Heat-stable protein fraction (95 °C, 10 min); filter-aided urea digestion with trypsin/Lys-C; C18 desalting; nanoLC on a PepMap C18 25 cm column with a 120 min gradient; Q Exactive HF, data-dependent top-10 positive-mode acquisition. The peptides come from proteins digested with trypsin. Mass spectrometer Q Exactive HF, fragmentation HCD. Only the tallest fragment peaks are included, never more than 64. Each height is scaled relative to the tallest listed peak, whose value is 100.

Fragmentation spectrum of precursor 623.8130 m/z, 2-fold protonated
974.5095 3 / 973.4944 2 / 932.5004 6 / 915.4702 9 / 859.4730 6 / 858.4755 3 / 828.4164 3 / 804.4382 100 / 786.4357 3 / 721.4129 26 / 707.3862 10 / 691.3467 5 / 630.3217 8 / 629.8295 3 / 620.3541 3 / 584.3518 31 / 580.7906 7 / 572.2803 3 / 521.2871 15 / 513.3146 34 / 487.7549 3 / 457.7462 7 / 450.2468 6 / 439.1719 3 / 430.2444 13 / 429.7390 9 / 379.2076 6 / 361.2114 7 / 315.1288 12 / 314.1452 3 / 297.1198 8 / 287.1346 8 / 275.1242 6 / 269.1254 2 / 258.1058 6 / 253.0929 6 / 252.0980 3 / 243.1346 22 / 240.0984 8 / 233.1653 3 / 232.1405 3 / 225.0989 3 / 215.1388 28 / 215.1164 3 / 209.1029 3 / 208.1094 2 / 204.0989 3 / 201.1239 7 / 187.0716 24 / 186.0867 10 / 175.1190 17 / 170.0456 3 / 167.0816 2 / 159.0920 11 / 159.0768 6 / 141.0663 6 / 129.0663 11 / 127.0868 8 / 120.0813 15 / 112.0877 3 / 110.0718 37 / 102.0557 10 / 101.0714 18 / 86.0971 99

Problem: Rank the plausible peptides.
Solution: GAGEQPSVAAFGR (near certain, 99%)

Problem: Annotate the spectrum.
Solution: 175.12: y1; 232.14: y2; 379.21: y3; 450.25: y4; 521.29: y5; 620.35: y6; 707.39: y7; 804.44: y8; 932.50: y9; 129.07: b2; 186.09: b3; 315.13: b4; 215.12: y2-NH3; 786.44: y8-H2O; 915.47: y9-NH3; 457.75: y9-H2O++; 297.12: b4-H2O; 101.07: a2; 287.13: a4; 102.06: immonium E; 112.09: immonium R-NH3; 120.08: immonium F